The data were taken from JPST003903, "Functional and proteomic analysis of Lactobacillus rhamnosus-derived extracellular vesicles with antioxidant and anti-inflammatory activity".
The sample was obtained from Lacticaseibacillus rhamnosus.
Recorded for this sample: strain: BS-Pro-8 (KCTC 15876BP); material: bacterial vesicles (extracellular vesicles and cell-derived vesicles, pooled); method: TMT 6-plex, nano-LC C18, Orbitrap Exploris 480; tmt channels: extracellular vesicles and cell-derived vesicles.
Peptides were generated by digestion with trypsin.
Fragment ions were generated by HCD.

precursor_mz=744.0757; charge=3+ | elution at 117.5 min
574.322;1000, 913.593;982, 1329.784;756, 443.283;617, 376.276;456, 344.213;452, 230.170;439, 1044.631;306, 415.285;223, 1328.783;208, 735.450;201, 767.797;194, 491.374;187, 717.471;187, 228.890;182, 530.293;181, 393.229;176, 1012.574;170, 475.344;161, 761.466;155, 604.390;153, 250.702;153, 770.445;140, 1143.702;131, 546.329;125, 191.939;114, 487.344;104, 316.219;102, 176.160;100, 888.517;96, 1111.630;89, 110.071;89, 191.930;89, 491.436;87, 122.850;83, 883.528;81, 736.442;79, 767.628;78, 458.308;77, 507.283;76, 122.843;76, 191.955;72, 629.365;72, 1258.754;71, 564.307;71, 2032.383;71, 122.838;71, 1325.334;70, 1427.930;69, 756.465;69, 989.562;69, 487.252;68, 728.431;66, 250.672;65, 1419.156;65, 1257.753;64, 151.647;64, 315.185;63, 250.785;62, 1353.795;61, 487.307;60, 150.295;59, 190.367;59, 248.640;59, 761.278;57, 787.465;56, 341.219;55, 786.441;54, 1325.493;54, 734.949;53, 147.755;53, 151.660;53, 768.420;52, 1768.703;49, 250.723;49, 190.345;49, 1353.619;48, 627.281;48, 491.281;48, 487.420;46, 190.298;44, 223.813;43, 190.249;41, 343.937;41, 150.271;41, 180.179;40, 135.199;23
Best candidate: (+229.16)-YHVVGIDNNTTTIDLLGR
Confidence in the match: 90%
Elemental formula: C95[13C]4H161N26[15N]O31
Precursor error: +4.3 ppm
Cleavages seen: 10 of 17
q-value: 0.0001
Labelled peaks:
458.308 y4
787.465 y7
888.517 y8
989.562 y9
393.229 b1
530.293 b2
629.365 b3
315.185 b3²⁺
728.431 b4
507.283 b7²⁺
564.307 b8²⁺
770.445 y7-NH3
110.071 H immonium
230.170 cleaved tag